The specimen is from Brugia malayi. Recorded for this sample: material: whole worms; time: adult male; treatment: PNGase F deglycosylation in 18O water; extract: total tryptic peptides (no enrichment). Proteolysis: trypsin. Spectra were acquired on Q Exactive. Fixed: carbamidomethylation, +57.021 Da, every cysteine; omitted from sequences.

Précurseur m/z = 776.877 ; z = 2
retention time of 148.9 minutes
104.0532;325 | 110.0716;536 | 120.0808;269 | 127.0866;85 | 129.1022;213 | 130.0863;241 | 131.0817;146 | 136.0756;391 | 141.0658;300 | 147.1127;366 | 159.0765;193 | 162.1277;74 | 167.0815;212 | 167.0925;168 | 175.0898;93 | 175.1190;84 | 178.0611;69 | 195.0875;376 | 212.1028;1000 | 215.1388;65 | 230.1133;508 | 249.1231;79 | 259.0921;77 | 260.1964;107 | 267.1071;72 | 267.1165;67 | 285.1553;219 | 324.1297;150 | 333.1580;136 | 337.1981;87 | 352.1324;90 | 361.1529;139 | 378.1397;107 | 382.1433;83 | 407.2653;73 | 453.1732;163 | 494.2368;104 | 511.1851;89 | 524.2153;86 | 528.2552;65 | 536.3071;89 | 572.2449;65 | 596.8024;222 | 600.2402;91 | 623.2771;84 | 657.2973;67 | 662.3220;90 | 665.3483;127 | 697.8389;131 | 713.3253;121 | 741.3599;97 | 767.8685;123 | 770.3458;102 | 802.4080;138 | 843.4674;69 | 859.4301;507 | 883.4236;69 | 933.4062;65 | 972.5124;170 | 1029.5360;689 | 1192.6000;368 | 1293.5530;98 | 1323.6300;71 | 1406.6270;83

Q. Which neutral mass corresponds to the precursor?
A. 1551.739 Da, found by subtracting 1.00728 from the m/z and multiplying the difference by 2.

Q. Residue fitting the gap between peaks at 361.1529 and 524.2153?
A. The match is tyrosine (Y): gap 163.0624, residue mass 163.0633.

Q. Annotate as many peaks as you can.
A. 147.1127: y1, 260.1964: y2, 407.2653: y3, 536.3071: y4, 665.3483: y5, 802.4080: y6, 859.4301: y7, 972.5124: y8, 1029.5360: y9, 1192.6000: y10, 596.8024: y10^2, 1323.6300: y11, 662.3220: y11^2, 697.8389: y12^2, 741.3599: y13^2, 159.0765: b2, 230.1133: b3, 361.1529: b4, 524.2153: b5, 1293.5530: b12, 1406.6270: b13, 129.1022: y1-H2O, 130.0863: y1-NH3, 141.0658: b2-H2O, 212.1028: b3-H2O, 131.0817: a2, 333.1580: a4, 767.8685: parent-H2O^2, 167.0925: int. GH-CO, 195.0875: int. GH, 259.0921: int. EE, 267.1071: int. HE, 324.1297: int. GHE, 352.1324: int. MYG, 453.1732: int. GHEE, 104.0532: immonium M, 110.0716: immonium H, 120.0808: immonium F, 136.0756: immonium Y

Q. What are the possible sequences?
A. ASAMYGIGHEEFLK
P(correct): 0.99
Alternatives: none

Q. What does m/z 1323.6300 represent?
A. m/z 1323.6300 is labelled y11, which refers to the last 11 residues (MYGIGHEEFLK), charge 1+.